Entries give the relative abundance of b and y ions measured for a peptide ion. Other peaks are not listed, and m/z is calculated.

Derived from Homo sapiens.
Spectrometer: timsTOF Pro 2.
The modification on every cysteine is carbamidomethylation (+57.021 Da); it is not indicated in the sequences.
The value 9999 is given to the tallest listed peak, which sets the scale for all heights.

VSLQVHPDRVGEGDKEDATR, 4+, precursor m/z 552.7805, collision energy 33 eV
	347.204	6313 y3
	360.188	6948 y6++
	428.250	4052 b4
	462.231	8525 y4
	539.244	2895 y10++
	591.273	3369 y5
	659.349	3842 b12++
	664.378	2895 b6
	666.829	3000 y12++
	719.368	1842 y6
	724.342	5156 y13++
	745.373	2473 b14++
	772.869	9999 y14++
	841.398	6264 y15++
	890.932	4841 y16++
	891.417	4631 y8
	954.962	1578 y17++
	1011.504	3737 y18++
	1020.459	1263 y9
	1077.481	4106 y10
	1332.650	1473 y12
	1544.730	474 y14

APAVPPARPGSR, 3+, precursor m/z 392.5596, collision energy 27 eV
	262.151	1925 y2
	322.185	3803 y6++
	370.712	3942 y7++
	416.225	4177 y4
	419.238	9999 y8++
	468.772	5444 y9++
	501.280	2817 b11++
	504.291	4318 y10++
	552.817	4836 y11++
	572.326	3098 y5
	643.363	2722 y6
	740.416	2394 y7
	837.469	1831 y8

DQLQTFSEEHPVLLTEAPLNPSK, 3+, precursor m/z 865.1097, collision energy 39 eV
	244.093	5214 b2
	331.198	7499 y3
	357.177	4043 b3
	485.235	4575 b4
	586.283	3086 b5
	608.267	5903 b10++
	641.374	2925 y12++
	655.377	7446 y6
	689.901	3618 y13++
	726.414	5161 y7
	733.352	2340 b6
	762.870	3989 b13++
	819.412	4575 b14++
	820.384	2766 b7
	822.951	2553 y15++
	855.457	1701 y8
	869.936	5371 b15++
	887.473	3298 y16++
	930.989	6489 y17++
	934.457	5371 b16++
	956.505	4521 y9
	1004.523	4841 y18++
	1055.047	9999 y19++
	1069.589	479 y10
	1078.469	4362 b9
	1119.076	5849 y20++
	1175.618	7021 y21++
	1180.592	3618 b21++
	1182.673	3830 y11
	1378.794	2500 y13
	1637.817	1117 b14

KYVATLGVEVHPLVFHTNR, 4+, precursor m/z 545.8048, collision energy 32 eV
	390.210	4316 y3
	391.234	6762 b3
	462.271	4028 b4
	492.275	7192 y8++
	527.268	9350 y4
	560.804	6113 y9++
	563.319	4028 b5
	599.335	5971 b11++
	610.338	6762 y10++
	674.337	5756 y5
	674.860	7265 y11++
	676.403	7123 b6
	733.424	6401 b7
	752.905	6762 y13++
	753.938	6401 b14++
	773.405	6904 y6
	809.447	8271 y14++
	827.472	9999 b15++
	832.493	2590 b8
	859.970	4389 y15++
	886.489	4172 y7
	895.489	3452 y16++
	896.001	4748 b16++
	961.535	2734 b9
	983.542	8271 y8
	1060.604	3093 b10
	1120.601	1870 y9

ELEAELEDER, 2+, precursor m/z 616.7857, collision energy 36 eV
	304.162	5820 y2
	419.188	3635 y3
	443.214	7031 b4
	548.231	3696 y4
	572.256	6728 b5
	661.315	2060 y5
	685.340	5209 b6
	790.358	5937 y6
	861.395	9999 y7
	990.437	5151 y8

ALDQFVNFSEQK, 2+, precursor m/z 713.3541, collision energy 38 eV
	300.155	7602 b3
	404.214	937 y3
	428.214	5312 b4
	575.282	5624 b5
	638.314	6772 y5
	752.357	3957 y6
	851.426	7812 y7
	935.462	9999 b8
	998.494	8852 y8
	1022.494	6459 b9
	1126.553	1146 y9
	1151.537	7709 b10
	1241.580	3437 y10

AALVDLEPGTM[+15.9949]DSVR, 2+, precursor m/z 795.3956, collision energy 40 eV
	361.219	4489 y3
	476.246	4643 y4
	623.282	4336 y5
	724.329	1632 y6
	781.351	5712 y7
	878.404	9999 y8
	1007.446	3112 y9
	1120.530	3928 y10
	1235.557	4184 y11